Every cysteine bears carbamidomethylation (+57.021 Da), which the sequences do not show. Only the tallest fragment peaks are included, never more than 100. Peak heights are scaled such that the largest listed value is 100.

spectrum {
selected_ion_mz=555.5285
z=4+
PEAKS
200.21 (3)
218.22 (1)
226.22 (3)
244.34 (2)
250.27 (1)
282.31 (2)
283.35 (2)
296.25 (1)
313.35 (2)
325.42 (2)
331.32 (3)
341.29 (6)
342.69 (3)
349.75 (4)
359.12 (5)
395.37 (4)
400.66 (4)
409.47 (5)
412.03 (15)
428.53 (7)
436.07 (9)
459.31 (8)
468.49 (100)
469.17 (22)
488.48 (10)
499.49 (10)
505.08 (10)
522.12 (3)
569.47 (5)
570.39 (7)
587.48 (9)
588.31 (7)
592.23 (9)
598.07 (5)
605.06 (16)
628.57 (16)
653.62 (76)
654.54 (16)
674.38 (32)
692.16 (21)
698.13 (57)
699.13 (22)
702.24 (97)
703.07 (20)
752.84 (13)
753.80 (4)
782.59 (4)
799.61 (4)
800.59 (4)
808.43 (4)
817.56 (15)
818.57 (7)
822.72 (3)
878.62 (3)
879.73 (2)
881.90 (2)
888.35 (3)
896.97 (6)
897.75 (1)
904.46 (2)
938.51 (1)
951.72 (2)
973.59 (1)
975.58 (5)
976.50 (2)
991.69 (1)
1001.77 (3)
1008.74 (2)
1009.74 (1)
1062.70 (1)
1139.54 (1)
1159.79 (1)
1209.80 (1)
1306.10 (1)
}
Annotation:
y3	331.32
b8^2+	409.47
y8^2+	412.03
y4	428.53
y13^3+	436.07
b5	459.31
y14^3+	468.49
y5	499.49
y10^2+	505.08
b6-NH3	570.39
b6	587.48
y12^2+	605.06
y6	628.57
y13^2+	653.62
y20^3+	674.38
y21^3+	698.13
y14^2+	702.24
y15^2+	752.84
b8-H2O	799.61
b8	817.56
b8 isotope	818.57
y8	822.72
Rank 1: KASGDKETPPAEGEGHEAPIAK
Certainty: 99%
Modified residues: none | Bond coverage: 14 of 21 | From protein: SH3 and PX domain-containing protein 2A (SH3PXD2A, Q5TCZ1) | Position in protein: 354-375 | Taxon: Homo sapiens | Order taken from the database: S3-D5, A11-E12, G13-E14, G15-H16, I20-K22

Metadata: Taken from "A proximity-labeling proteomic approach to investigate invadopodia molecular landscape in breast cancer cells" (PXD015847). Taxon: Homo sapiens. Conditions of this sample: strain: MDA-MB-231; material: cells; extract: avidin pulldown of biotinylated proteins. The digest was prepared with trypsin. Instrument = LTQ Orbitrap Velos. MS2 resolution: low (0.5 m/z tolerance).